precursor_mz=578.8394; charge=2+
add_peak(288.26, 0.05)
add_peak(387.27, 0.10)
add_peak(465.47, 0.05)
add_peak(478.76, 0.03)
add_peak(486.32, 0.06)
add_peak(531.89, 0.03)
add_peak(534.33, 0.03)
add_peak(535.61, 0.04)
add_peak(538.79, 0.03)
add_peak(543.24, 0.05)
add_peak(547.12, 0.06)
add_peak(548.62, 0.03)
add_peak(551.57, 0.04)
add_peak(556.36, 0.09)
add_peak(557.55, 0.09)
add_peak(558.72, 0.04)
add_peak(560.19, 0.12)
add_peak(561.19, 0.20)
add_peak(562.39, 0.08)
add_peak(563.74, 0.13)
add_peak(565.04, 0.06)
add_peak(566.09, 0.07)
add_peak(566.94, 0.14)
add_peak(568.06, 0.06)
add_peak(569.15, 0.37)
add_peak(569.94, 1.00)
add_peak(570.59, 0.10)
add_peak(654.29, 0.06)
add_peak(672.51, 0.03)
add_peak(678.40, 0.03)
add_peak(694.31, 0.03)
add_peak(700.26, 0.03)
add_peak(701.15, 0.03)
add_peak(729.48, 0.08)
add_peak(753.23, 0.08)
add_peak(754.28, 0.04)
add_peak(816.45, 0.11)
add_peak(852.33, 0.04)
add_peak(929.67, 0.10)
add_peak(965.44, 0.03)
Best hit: QVLSGDAVVIR
Conf.: 99%
Alternatives: none
Modifications: none
Calculated mass: 1155.6612 Da
Precursor mass error: +2.7 ppm
Cleavages seen: 7 of 10
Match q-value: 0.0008
Organism: Magallana gigas
Neutral mass: 1155.664 Da
Order taken from the database: Q1-V2, D6-A7, I10-R11
Ions assigned: 288.26: y2; 387.27: y3; 486.32: y4; 672.51: y6; 729.48: y7; 816.45: y8; 929.67: y9; 465.47: y9^2; 569.94: parent-18^2

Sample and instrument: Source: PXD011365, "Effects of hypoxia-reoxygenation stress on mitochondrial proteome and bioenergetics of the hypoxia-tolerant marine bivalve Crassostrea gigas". Sample: Magallana gigas. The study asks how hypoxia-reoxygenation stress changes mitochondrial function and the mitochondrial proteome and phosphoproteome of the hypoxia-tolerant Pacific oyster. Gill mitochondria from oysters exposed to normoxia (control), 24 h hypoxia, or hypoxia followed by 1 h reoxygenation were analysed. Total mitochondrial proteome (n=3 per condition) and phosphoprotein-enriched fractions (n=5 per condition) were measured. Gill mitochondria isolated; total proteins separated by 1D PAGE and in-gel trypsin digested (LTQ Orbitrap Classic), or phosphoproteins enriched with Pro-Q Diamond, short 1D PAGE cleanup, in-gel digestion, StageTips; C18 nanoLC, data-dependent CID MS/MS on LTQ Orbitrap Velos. Digest: trypsin. Fragmentation was done with CID. Low-resolution MS/MS; allow 0.5 m/z on fragment masses.